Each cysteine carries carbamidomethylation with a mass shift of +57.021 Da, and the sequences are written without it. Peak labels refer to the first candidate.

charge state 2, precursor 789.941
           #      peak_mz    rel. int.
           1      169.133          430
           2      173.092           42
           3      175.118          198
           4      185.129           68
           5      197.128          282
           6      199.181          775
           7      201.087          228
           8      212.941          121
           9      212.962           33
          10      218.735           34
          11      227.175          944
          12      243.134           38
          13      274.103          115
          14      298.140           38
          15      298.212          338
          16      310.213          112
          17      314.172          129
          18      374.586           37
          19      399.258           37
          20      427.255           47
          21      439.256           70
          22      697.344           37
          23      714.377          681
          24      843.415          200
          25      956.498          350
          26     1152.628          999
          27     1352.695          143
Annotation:
mz,ion
175.118,y1 +R
714.377,y6
843.415,y7 +E
956.498,y8 +L
1152.628,y10 +PV
1352.695,y12 +AE
227.175,b2 +LL
298.212,b3 +A
427.255,b4 +E
697.344,y6-NH3
199.181,a2
399.258,a4
169.133,internal-PV-CO
173.092,internal-AE-CO
185.129,internal-LA
197.128,internal-PV
201.087,internal-AE
243.134,internal-LE
298.140,internal-AEP
310.213,internal-PVL
314.172,internal-LAE
439.256,internal-EPVL
Putative peptide: LLAEPVLEPAEIER (secure)
Elemental formula: C71H119N17O23 | Explained intensity: 95% | Backbone bonds with an ion: 7 of 13 | Neutral mass: 1577.867 Da | Order not shown by the fragments: P5-V6, P9-E13

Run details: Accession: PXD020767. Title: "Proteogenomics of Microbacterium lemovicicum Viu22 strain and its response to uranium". The analysed material came from Microbacterium sp. LEw-1055. Experimental condition: strain: Viu22. Cleavage enzyme: trypsin. Spectrometer: Q Exactive HF.